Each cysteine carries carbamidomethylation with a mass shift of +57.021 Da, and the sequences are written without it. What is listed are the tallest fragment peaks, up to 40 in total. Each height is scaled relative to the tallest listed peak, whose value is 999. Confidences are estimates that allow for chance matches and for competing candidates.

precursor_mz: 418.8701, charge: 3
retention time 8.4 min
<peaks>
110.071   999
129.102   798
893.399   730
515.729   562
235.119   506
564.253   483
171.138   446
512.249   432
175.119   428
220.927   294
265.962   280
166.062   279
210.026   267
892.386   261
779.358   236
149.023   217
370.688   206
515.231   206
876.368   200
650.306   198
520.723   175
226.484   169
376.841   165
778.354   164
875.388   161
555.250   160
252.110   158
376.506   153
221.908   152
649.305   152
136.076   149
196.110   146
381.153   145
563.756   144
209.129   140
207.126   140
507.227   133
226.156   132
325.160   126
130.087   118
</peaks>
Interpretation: KPHNEHSYSR
Match confidence: secure, 99%
Monoisotopic mass: 1253.5901 Da
Precursor mass error: -1.3 ppm
Ion assignments: 110.071 (H immonium); 512.249 (y(4)); 175.119 (y(1)); 892.386 (y(7)); 515.231 (y(8)^2+); 778.354 (y(6)); 555.250 (y(9)-NH3^2+); 649.305 (y(5)); 136.076 (Y immonium); 381.153 (internal HNE); 563.756 (y(9)^2+); 209.129 (b(2)-NH3); 226.156 (b(2)); 325.160 (y(5)^2+)

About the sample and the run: The biological material was derived from Saccharomyces cerevisiae. Experimental condition: strain: W303 background; material: cell extract immunoprecipitate; time: mid S-phase; extract: IgG immunoprecipitation, gel lane cut into 40 slices. Proteins were subjected to digestion with trypsin. What were the spectra measured on? Orbitrap Exploris 480.